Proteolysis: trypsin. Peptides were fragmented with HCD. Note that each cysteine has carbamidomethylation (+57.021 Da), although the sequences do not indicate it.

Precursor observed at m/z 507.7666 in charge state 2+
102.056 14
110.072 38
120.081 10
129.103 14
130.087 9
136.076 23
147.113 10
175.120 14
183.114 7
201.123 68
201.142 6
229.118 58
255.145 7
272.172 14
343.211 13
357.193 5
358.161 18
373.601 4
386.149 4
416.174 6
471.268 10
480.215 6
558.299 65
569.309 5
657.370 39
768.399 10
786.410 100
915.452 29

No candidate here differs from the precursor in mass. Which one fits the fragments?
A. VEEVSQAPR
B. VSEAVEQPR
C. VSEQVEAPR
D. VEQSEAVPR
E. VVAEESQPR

VEEVSQAPR, labeled A. The number of matched b and y ions is 10 for A, 3 for B, 4 for C, 5 for D and 3 for E.

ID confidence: secure
Peak labels: 786.410 = y7 | 201.123 = a2 | 558.299 = y5 | 229.118 = b2 | 657.370 = y6 | 915.452 = y8 | 358.161 = b3 | 102.056 = E immonium | 272.172 = y2 | 175.120 = y1 | 343.211 = y3 | 768.399 = y7-H2O | 471.268 = y4 | 255.145 = y2-NH3